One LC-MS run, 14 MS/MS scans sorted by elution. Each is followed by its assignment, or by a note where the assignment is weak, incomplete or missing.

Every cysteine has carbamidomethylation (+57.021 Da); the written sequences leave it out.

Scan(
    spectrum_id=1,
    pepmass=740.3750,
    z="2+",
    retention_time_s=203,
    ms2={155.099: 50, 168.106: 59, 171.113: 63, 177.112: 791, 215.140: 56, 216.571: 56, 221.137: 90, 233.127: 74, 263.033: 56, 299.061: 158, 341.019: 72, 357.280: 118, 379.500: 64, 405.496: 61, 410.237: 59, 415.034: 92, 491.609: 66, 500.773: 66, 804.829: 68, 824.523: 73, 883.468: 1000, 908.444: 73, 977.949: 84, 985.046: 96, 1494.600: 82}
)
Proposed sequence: no reliable match

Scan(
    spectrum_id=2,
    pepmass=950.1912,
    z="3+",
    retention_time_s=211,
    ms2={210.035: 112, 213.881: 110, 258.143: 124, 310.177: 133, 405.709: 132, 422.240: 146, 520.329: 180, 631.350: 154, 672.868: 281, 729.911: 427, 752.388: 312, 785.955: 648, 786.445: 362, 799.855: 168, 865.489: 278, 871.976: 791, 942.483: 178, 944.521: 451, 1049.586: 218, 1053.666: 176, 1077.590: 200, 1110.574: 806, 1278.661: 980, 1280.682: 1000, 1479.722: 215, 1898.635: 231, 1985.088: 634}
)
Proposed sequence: KGIQDLERLYQLLGDLQISQNLYK
Match probability: 0.90
Error: +0.8 ppm
Assignments:
y2: 310.177
y6: 752.388
y7: 865.489
y11: 1278.661
b11++: 672.868
b13++: 785.955
b15++: 871.976
parent-NH3+++: 944.521

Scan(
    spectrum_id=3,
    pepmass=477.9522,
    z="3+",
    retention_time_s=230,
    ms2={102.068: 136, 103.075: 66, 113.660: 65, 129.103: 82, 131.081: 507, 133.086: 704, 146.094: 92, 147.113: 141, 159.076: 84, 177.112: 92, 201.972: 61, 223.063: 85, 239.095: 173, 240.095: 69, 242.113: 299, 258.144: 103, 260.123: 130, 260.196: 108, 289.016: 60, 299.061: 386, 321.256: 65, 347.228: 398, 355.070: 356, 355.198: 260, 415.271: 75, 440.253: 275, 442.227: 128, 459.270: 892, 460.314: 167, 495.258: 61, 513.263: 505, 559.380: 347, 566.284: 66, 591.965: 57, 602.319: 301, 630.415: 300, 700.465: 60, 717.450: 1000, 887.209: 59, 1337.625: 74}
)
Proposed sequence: unknown

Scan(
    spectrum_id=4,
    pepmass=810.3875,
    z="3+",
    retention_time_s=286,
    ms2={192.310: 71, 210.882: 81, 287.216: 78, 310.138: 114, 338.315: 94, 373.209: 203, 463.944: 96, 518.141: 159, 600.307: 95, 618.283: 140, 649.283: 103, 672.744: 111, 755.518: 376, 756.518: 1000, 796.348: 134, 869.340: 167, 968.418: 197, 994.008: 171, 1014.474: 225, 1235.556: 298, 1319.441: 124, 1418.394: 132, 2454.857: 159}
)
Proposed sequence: VLCDFDAFLLPETLM(ox)SGMPEK
Match probability: 0.45
Close rivals: VLCDFDAFLLPETLMSGM(ox)PEK (confidence 0.15)
Same sequence; the site is what is uncertain.
Assignments for the leading candidate:
y3: 373.209
y11: 1235.556
y11++: 618.283
b8: 968.418

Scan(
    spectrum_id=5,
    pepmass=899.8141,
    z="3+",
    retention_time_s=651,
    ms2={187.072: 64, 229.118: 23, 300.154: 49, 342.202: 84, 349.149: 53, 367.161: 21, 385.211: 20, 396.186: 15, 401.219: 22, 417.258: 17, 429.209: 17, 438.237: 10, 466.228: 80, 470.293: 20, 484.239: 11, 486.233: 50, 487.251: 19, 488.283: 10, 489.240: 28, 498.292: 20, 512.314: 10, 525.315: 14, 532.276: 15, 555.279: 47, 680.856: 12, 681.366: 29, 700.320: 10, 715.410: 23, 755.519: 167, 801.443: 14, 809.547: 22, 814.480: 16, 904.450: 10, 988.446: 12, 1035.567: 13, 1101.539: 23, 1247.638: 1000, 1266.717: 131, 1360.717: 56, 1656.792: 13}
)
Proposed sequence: (pyro)-QVSSVALNPFELYPQNLVNLNVQK
Match probability: 0.90
Error: +1.1 ppm
Assignments:
y4: 488.283
y6: 715.410
y7: 814.480
y11: 1266.717
b5: 484.239
b6: 555.279
b4-H2O: 367.161
b5-H2O: 466.228

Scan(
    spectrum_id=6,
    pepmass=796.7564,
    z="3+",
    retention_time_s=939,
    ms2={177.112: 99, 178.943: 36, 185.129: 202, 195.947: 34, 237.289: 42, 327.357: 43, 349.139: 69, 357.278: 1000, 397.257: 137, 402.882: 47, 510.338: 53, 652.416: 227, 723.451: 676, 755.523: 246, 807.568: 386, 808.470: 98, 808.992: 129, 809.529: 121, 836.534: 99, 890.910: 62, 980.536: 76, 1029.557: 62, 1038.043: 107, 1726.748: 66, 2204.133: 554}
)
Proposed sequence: ALEDNDDPNRIADLIAAALHLK
Match probability: 0.90
Error: +1.2 ppm
Assignments:
y3: 397.257
y4: 510.338
y6: 652.416
y7: 723.451
y8: 836.534
y18++: 980.536
y19++: 1038.043
y20: 2204.133
b2: 185.129

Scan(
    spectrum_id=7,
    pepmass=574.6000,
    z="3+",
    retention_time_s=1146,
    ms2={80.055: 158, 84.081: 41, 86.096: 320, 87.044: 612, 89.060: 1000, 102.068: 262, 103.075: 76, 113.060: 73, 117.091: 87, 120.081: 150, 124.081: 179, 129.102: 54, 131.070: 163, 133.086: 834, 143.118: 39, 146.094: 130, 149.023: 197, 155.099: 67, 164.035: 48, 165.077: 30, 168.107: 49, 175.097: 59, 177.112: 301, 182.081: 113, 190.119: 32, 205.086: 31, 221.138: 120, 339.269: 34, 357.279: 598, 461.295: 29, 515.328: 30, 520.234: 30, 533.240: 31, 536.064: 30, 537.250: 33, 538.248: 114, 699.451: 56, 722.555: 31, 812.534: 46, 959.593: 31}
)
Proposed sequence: no peptide assigned

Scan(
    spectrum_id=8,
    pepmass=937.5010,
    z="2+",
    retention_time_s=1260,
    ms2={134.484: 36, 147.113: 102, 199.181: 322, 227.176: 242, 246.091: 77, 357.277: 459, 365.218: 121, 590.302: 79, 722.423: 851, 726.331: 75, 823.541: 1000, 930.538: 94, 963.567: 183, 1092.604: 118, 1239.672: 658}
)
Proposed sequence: ILMNYFEAGLPFLAFK
Match probability: 0.90
Error: +1.4 ppm
Assignments:
y1: 147.113
y3: 365.218
y6: 722.423
y9: 963.567
y10: 1092.604
y11: 1239.672
b2: 227.176
a2: 199.181
internal MN: 246.091

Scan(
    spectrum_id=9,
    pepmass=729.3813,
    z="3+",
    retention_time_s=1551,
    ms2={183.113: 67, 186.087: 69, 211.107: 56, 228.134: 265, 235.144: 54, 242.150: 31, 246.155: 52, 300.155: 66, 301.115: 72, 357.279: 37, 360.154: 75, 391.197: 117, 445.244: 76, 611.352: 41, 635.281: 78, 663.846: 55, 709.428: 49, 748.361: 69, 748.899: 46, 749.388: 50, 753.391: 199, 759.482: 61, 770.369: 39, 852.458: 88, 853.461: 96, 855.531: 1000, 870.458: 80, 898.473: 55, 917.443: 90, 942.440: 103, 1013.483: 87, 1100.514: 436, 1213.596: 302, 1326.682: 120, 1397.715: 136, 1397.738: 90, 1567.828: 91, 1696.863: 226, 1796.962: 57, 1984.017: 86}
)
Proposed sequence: no reliable match

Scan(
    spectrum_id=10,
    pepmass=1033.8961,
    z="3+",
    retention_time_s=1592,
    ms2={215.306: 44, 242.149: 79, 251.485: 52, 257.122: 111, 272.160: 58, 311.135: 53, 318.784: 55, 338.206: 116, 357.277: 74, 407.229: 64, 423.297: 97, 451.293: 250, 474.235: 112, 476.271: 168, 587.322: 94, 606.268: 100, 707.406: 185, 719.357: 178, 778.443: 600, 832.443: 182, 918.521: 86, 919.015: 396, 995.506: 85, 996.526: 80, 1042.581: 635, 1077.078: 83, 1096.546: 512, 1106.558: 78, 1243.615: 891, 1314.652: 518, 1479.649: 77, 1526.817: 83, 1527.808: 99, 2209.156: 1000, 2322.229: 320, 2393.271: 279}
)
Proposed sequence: (pyro)-QILIQQALGSNDPIVYAHLPIILDEASGK
Match probability: 0.90
Error: +0.4 ppm
Assignments:
y6: 606.268
y7: 719.357
y8: 832.443
y10: 1042.581
y14: 1526.817
y17++: 918.521
y21: 2209.156
y22: 2322.229
y23: 2393.271
b3: 338.206
b4: 451.293
b6: 707.406
b7: 778.443
y21-NH3++: 1096.546
a4: 423.297
internal IQ: 242.149
internal QQ: 257.122
y14 isotope: 1527.808

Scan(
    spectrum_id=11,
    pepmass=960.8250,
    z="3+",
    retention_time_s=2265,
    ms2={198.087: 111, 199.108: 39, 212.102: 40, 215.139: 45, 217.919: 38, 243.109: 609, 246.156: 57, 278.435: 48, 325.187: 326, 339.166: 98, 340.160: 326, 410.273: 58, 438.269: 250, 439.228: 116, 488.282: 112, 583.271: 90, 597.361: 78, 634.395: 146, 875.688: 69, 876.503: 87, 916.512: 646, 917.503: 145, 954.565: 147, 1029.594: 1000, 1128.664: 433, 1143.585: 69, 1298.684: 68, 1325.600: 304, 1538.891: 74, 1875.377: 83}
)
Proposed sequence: VGETLYYGAGAGGEPTASAVISDIIEIAR
Match probability: 0.60
Assignments:
y2: 246.156
y4: 488.282
y8: 916.512
y9: 1029.594
y10: 1128.664
b14: 1325.600
internal PT: 199.108
internal TL: 215.139
internal GAGG: 243.109

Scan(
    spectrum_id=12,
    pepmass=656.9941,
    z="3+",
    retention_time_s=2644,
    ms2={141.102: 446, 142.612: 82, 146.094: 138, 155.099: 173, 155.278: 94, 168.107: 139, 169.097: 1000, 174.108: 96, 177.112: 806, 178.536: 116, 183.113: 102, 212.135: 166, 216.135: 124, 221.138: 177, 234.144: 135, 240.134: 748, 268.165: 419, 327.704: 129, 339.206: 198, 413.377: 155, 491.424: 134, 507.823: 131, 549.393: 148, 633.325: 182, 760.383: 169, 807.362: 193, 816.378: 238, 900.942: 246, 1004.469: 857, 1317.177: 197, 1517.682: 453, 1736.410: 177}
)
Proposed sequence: APAVLGNNEVDEHFELSK
Match probability: 0.90
Error: +0.8 ppm
Assignments:
y2: 234.144
y8: 1004.469
y13: 1517.682
y16++: 900.942
b2: 169.097
b3: 240.134
b4: 339.206
y2-H2O: 216.135
a2: 141.102
internal PAV: 268.165

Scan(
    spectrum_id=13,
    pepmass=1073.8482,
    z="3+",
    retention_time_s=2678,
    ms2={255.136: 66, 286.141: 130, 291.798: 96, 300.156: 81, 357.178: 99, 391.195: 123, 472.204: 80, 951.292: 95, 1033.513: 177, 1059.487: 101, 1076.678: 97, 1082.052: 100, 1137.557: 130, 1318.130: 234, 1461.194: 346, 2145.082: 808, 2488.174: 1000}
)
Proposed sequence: DAIGDLFSQITESAHTEEELSSQVEQLSR
Match probability: 0.60
Assignments:
y22: 2488.174
y23++: 1318.130
b3: 300.156
b4: 357.178
b5: 472.204
internal IGD: 286.141

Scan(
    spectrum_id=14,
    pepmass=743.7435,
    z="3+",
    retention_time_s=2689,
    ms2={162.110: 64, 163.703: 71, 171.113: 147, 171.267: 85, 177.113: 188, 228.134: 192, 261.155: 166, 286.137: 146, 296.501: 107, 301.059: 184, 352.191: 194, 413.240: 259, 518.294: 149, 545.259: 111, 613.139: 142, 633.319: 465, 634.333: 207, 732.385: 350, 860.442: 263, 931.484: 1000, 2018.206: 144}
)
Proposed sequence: GIDFINIPTTLLAQVDASVGGK
Match probability: 0.90
Error: +1.5 ppm
Assignments:
y3: 261.155
y6: 518.294
y7: 633.319
y8: 732.385
y9: 860.442
y10: 931.484
b2: 171.113
b3: 286.137
internal IN: 228.134
internal IPTT: 413.240

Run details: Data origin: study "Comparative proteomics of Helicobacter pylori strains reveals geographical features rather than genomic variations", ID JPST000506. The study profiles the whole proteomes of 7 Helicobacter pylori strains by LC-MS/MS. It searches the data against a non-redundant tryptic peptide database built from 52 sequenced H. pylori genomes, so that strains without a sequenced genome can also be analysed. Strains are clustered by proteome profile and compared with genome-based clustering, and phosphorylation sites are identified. Sample conditions: organism: Helicobacter pylori. Cleaved with trypsin.